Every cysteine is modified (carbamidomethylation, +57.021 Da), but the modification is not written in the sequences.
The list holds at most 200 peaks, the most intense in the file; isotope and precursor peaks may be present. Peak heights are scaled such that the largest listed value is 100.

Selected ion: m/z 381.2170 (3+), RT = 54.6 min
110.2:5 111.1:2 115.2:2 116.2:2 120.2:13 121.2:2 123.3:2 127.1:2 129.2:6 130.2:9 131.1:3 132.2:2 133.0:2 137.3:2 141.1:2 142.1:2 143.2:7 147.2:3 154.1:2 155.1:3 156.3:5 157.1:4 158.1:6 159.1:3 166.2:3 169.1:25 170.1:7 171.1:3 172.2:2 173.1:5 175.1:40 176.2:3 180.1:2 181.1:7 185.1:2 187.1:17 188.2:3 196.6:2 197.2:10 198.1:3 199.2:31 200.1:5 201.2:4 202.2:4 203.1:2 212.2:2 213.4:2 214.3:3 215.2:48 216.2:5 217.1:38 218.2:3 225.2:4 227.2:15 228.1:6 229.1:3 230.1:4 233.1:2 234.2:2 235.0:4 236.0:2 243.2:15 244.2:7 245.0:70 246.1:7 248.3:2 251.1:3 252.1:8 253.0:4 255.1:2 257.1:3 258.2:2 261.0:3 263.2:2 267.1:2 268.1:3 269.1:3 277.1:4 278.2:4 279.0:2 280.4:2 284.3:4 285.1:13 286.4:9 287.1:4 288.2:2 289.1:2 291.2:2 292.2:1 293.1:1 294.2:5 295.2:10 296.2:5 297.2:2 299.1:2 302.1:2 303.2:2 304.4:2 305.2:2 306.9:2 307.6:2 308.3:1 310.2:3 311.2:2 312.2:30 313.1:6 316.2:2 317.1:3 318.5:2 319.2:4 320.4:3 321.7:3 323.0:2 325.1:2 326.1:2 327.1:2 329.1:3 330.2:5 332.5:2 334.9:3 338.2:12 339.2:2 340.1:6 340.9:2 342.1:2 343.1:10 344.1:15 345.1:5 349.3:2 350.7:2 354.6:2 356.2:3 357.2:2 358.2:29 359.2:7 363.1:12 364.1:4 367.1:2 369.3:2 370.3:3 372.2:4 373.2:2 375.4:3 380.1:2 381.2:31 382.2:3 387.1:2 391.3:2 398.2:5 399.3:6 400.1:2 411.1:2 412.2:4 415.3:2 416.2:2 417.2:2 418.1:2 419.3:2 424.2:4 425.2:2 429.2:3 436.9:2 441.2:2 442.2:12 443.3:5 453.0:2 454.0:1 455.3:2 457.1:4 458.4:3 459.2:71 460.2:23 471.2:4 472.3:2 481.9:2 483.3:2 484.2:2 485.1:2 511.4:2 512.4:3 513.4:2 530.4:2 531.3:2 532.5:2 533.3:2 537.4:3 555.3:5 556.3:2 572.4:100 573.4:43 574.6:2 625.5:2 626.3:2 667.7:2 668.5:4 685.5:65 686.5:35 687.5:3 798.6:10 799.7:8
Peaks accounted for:
- 120.2: Imm-F
- 175.1: y1
- 187.1: a2
- 215.2: b2
- 295.2: y2-NH3
- 312.2: y2
- 343.1: y5²⁺
- 344.1: b3
- 442.2: y3-NH3
- 443.3: y3-NH3 13C
- 459.2: y3
- 460.2: y3 13C
- 572.4: y4
- 573.4: y4 13C
- 685.5: y5
- 686.5: y5 13C
- 798.6: y6
Possible sequences:
1) VDEIILFHR, probability 0.99
Share of listed intensity explained: 40%; Bond coverage: 7 of 8; From protein: Chaperone protein ClpB (clpB, B7L2I0); Location: 761-769; Taxon: Methylorubrum extorquens; Neutral mass: 1140.629 Da; Order taken from the database: V1-D2

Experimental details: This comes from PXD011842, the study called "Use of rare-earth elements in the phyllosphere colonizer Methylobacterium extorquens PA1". Material from Methylorubrum extorquens PA1 was analysed. Experimental condition: strain: PA1; material: bacterial cells. Proteolytic enzyme: trypsin. Instrument: Orbitrap Fusion (fragmentation by HCD). Fragment masses are of low resolution, good to about 0.5 m/z.